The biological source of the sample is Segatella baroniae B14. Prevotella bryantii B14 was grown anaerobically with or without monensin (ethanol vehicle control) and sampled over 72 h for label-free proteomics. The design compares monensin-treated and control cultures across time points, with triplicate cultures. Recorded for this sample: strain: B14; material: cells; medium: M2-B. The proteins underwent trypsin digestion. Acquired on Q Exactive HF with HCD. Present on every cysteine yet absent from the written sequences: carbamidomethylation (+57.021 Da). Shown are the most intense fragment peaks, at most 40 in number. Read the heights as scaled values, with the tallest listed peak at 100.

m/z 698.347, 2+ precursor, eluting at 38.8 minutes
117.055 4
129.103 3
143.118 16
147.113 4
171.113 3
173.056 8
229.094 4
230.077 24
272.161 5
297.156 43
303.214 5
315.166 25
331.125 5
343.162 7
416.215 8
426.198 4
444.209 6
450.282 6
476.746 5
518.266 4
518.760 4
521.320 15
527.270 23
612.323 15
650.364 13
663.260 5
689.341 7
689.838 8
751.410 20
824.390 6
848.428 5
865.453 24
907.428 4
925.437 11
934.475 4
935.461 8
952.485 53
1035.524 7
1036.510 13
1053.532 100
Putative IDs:
- GDGITSNTEAFRK - firm, 99%
Molecular formula: C58H94N18O22 | Matched intensity: 85% | Cleavages seen: 11 of 12 | Protein: Exo-poly-alpha-D-galacturonosidase (PBR_0309, D8E084) | Position in protein: 56-68 | Taxon: Segatella baroniae
Explained peaks:
129.103,y1-H2O
143.118,internal GI-CO
147.113,y1
171.113,internal GI
173.056,b2
230.077,b3
272.161,internal GIT
303.214,y2
315.166,a4
343.162,b4
416.215,a5
426.198,b5-H2O
444.209,b5
450.282,y3
476.746,y8(2+)
518.266,y9-H2O(2+)
518.760,y9-NH3(2+)
521.320,y4
527.270,y9(2+)
612.323,y11(2+)
650.364,y5
689.341,p-H2O(2+)
689.838,p-NH3(2+)
751.410,y6
848.428,y7-NH3
865.453,y7
934.475,y8-H2O
935.461,y8-NH3
952.485,y8
1035.524,y9-H2O
1036.510,y9-NH3
1053.532,y9